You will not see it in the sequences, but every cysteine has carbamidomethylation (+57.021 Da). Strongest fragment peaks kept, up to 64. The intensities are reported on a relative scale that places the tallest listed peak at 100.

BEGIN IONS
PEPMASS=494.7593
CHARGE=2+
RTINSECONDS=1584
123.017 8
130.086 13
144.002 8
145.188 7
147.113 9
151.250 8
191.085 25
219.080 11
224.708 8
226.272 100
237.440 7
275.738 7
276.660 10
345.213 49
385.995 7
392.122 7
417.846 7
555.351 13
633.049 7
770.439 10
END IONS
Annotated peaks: 147.113 y1, 345.213 y3, 555.351 y5, 770.439 y7, 219.080 b2, 130.086 y1-17, 191.085 a2
Interpretation: M(+15.99)ASQPIPTK - 0.99
PTMs: oxidation on M1
Theoretical neutral mass: 987.5059 Da
Error: -1.9 ppm
Matched intensity: 41%
Cleavages seen: 4 of 8
Protein: GTP-binding protein YPTC1 (YPTC1, Q39571)
Location: 173-181
Species: Chlamydomonas reinhardtii

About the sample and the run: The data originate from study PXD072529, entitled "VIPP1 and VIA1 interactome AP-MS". The study's record names Synechocystis sp. PCC 6803 and Chlamydomonas reinhardtii. Recorded for this sample: extract: co-immunoprecipitation eluate, in-gel trypsin digest. Protease: trypsin. For these spectra the fragmentation method was HCD.